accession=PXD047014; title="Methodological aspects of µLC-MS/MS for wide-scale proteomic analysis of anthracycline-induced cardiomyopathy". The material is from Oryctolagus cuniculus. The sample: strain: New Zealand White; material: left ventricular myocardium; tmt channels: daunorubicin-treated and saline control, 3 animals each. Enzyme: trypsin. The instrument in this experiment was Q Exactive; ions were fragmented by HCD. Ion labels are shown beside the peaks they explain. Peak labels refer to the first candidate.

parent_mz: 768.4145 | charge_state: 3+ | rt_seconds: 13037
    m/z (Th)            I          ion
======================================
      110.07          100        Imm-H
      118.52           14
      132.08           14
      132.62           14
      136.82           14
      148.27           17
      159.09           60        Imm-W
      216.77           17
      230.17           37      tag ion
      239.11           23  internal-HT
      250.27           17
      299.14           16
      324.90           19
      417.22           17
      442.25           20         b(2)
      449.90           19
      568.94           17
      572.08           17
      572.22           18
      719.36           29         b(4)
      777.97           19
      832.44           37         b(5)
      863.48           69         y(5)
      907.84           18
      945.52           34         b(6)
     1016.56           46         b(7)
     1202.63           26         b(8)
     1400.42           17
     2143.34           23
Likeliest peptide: [TMT6plex]-PDNYLLAWHTPFNEK[TMT6plex]
Est. probability: 99%
Other possibilities: none
Monoisotopic mass: 2302.2152 Da; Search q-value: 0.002; Protein match: Inactive ADP-ribosyltransferase ARH2 (G1TTI0); Protein positions: 111-125; Protein's organism: Oryctolagus cuniculus; Neutral mass: 2302.222 Da; Stretches of unproven order: P1-D2, N3-Y4, H9-T10, P11-K15